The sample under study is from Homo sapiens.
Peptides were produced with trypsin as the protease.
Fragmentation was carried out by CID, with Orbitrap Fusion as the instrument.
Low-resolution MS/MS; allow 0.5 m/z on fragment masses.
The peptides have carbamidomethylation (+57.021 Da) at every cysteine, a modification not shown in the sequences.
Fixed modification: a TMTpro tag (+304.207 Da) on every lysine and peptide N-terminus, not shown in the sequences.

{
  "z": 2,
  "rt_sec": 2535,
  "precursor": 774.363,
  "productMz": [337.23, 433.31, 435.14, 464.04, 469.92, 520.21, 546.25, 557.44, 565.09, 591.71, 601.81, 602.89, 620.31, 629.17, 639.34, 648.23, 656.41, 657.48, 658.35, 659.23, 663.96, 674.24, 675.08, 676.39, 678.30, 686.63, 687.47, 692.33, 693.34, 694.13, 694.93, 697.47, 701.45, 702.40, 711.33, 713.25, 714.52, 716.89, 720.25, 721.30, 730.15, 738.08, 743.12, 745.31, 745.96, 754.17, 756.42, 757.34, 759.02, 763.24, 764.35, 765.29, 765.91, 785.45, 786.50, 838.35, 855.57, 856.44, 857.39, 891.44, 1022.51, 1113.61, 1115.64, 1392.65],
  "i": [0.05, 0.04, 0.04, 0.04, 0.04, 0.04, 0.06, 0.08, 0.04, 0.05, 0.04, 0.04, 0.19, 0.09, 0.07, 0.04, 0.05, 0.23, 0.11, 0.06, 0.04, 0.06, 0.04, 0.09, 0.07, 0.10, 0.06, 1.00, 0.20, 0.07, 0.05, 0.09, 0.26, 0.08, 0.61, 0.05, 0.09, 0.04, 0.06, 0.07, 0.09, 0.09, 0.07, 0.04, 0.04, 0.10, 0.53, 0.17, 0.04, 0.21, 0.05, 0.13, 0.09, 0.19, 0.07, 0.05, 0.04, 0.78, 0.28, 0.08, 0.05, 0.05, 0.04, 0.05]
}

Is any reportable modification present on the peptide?
None.

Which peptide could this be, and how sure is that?
  QSHGAAPCSGGSQ	99%

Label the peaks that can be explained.
692.33 = y7, 856.44 = b6, 857.39 = b6 iso1, 701.45 = b12²⁺, 657.48 = b3, 763.24 = y8, 693.34 = y7 iso1, 785.45 = b5, 765.29 = precursor-H2O²⁺, 658.35 = b3 iso1, 686.63 = a4, 629.17 = a3 or b10²⁺, 714.52 = b4, 697.47 = b4-NH3, 557.44 = b8²⁺, 891.44 = y10, 786.50 = b5 iso1, 639.34 = b3-H2O, 674.24 = y7-H2O, 764.35 = y8 iso1, 1113.61 = b8, 838.35 = b6-H2O, 435.14 = y5, 520.21 = b2, 433.31 = b1, 1115.64 = y12, 745.31 = y8-H2O